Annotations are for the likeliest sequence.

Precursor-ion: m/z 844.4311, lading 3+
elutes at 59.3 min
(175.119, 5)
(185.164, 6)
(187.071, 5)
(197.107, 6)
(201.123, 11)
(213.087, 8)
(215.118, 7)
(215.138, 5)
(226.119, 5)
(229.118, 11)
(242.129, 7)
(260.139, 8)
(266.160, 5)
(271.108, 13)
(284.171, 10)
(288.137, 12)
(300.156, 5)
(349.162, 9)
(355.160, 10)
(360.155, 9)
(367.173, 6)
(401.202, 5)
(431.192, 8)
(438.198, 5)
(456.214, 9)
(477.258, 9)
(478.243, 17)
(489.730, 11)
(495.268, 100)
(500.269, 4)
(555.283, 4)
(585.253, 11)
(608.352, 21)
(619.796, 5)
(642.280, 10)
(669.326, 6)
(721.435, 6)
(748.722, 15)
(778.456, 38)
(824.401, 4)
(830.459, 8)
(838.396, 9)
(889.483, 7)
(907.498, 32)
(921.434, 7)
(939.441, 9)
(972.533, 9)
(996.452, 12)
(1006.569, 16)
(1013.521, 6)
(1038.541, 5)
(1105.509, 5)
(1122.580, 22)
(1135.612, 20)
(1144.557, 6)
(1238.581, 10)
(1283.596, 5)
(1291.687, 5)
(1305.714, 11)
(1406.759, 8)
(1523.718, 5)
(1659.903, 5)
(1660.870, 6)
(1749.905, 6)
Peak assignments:
mz,ion
284.171,y2
495.268,y4
608.352,y5
721.435,y6
778.456,y7
907.498,y8
1006.569,y9
1135.612,y10
1305.714,y12
1406.759,y13
1659.903,y16
830.459,y16 2+
1038.541,y20 2+
1122.580,y22 2+
748.722,y22 3+
288.137,b2
642.280,b6
1283.596,b13
266.160,y2-H2O
477.258,y4-H2O
478.243,y4-NH3
889.483,y8-H2O
367.173,b3-H2O
260.139,a2
187.071,internal GE
201.123,internal VT
226.119,internal PAG
229.118,internal EV
300.156,internal GLE
349.162,internal PNH
355.160,internal PAGE
401.202,internal TGLE
585.253,internal PAGETE
First choice: WTPAGETEGPVTGLEVEGLIPNHK
ID confidence: 99%
Next best: none
Formula: C113H175N29O37
Mass error: +0.4 ppm
Intensity explained: 68%
Bond coverage: 15 of 23
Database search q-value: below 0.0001
Protein: LOW QUALITY PROTEIN: twitchin-like (LOC103512392, A0A3Q0IZK0)
Position in protein: 5173-5196
Residues the ladder does not order: W1-T2, P3-A4, G5-E6, T7-E8, G9-V11, P21-N22, H23-K24

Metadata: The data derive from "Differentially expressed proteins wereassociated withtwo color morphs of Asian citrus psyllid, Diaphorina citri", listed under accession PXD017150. This one is from Diaphorina citri. The study compares protein profiles of blue and non-blue (gray and yellow) color morphs of the Asian citrus psyllid, which differ in flight capacity and in how efficiently they transmit the Huanglongbing-associated bacterium. It also asks how infection with that bacterium changes the abundance of immunity-related proteins in each morph. Protease used: trypsin. Which instrument? Q Exactive.